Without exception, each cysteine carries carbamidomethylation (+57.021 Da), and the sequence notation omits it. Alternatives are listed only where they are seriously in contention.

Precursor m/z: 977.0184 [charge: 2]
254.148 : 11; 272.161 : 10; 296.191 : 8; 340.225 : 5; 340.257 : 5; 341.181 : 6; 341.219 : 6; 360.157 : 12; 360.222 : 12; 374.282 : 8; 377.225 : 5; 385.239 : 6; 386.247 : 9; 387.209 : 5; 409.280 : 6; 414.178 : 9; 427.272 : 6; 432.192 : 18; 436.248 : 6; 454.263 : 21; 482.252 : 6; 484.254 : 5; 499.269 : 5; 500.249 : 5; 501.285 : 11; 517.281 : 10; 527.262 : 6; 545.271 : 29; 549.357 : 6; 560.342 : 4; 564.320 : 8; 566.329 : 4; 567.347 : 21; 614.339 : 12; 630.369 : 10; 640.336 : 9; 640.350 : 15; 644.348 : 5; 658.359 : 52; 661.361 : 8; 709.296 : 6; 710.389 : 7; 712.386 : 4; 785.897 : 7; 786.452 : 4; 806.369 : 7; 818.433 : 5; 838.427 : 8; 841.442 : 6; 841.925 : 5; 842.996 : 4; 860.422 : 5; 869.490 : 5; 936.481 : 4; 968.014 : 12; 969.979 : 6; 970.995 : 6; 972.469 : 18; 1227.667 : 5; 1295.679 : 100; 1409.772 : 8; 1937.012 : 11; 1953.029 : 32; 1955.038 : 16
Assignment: GTIICIPIINMYGFVNK
Probability: 0.90
PTMs: only the fixed ones
Molecular formula: C90H145N21O23S2
Calculated mass: 1952.0264 Da
Precursor mass error: -2.1 ppm
Bond coverage: 7 of 16
Identified fragments:
254.148 : 11 <b3-H2O>; 272.161 : 10 <b3>; 296.191 : 8 <unknown>; 340.225 : 5 <unknown>; 340.257 : 5 <unknown>; 341.181 : 6 <unknown>; 341.219 : 6 <int(IIN)>; 360.157 : 12 <unknown>; 360.222 : 12 <y3>; 374.282 : 8 <unknown>; 377.225 : 5 <unknown>; 385.239 : 6 <b4>; 386.247 : 9 <unknown>; 387.209 : 5 <unknown>; 409.280 : 6 <unknown>; 414.178 : 9 <unknown>; 427.272 : 6 <unknown>; 432.192 : 18 <unknown>; 436.248 : 6 <unknown>; 454.263 : 21 <unknown>; 482.252 : 6 <unknown>; 484.254 : 5 <unknown>; 499.269 : 5 <unknown>; 500.249 : 5 <unknown>; 501.285 : 11 <unknown>; 517.281 : 10 <a5>; 527.262 : 6 <b5-H2O>; 545.271 : 29 <b5>; 549.357 : 6 <unknown>; 560.342 : 4 <unknown>; 564.320 : 8 <y5>; 566.329 : 4 <unknown>; 567.347 : 21 <unknown>; 614.339 : 12 <unknown>; 630.369 : 10 <unknown>; 640.336 : 9 <unknown>; 640.350 : 15 <b6-H2O>; 644.348 : 5 <unknown>; 658.359 : 52 <b6>; 661.361 : 8 <unknown>; 709.296 : 6 <unknown>; 710.389 : 7 <unknown>; 712.386 : 4 <unknown>; 785.897 : 7 <unknown>; 786.452 : 4 <unknown>; 806.369 : 7 <unknown>; 818.433 : 5 <unknown>; 838.427 : 8 <unknown>; 841.442 : 6 <y14^2+>; 841.925 : 5 <unknown>; 842.996 : 4 <unknown>; 860.422 : 5 <unknown>; 869.490 : 5 <unknown>; 936.481 : 4 <unknown>; 968.014 : 12 <precursor-H2O^2+>; 969.979 : 6 <unknown>; 970.995 : 6 <unknown>; 972.469 : 18 <y8>; 1227.667 : 5 <unknown>; 1295.679 : 100 <y11>; 1409.772 : 8 <unknown>; 1937.012 : 11 <unknown>; 1953.029 : 32 <precursor>; 1955.038 : 16 <unknown>

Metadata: The analysed material came from Flavobacterium johnsoniae. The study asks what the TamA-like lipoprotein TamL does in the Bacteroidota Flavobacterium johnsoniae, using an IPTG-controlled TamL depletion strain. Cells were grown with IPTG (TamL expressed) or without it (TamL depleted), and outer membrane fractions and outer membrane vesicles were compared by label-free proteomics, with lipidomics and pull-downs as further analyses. Protease for the digest: trypsin. MS instrument: timsTOF Pro.